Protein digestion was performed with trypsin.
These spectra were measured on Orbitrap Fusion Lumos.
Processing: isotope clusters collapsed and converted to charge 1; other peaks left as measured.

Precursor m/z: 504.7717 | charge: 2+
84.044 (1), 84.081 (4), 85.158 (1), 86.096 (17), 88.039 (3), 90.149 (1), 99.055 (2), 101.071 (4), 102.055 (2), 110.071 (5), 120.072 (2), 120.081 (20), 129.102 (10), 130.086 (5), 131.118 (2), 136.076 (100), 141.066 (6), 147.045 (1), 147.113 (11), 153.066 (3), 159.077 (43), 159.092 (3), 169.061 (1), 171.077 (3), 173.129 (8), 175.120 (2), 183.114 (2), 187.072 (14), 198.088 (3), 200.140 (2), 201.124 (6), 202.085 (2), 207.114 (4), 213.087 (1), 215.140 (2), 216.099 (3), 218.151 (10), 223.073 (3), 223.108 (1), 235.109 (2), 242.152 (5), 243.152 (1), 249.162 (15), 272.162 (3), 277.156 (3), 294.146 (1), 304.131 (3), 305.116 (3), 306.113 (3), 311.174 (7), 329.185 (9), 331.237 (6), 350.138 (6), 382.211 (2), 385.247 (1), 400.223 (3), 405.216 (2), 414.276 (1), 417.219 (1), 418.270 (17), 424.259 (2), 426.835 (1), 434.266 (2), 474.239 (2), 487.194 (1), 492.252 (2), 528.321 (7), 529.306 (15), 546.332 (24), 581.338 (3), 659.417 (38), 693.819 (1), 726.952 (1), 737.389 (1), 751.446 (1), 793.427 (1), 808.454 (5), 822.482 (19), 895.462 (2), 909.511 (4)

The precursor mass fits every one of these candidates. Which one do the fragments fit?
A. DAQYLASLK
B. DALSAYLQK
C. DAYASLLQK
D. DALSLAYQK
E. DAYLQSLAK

Candidate E. The counts of b and y ions that match are 4 for A, 3 for B, 5 for C, 3 for D and 9 for E.

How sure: 0.99
Ion assignments:
147.113 y1
218.151 y2
331.237 y3
418.270 y4
546.332 y5
659.417 y6
822.482 y7
187.072 b2
350.138 b3
129.102 y1-18
130.086 y1-17
200.140 y2-18
201.124 y2-17
528.321 y5-18
529.306 y5-17
169.061 b2-18
88.039 a1
159.077 a2
198.088 internal QS-18
207.114 internal AY-28
216.099 internal QS
235.109 internal AY
242.152 internal LQ
249.162 internal YL-28
272.162 internal SLA
277.156 internal YL
311.174 internal LQS-18
329.185 internal LQS
400.223 internal QSLA
405.216 internal YLQ
492.252 internal YLQS
84.044 Q-17 immonium
84.081 K-17 immonium
86.096 L/I immonium
101.071 Q immonium
136.076 Y immonium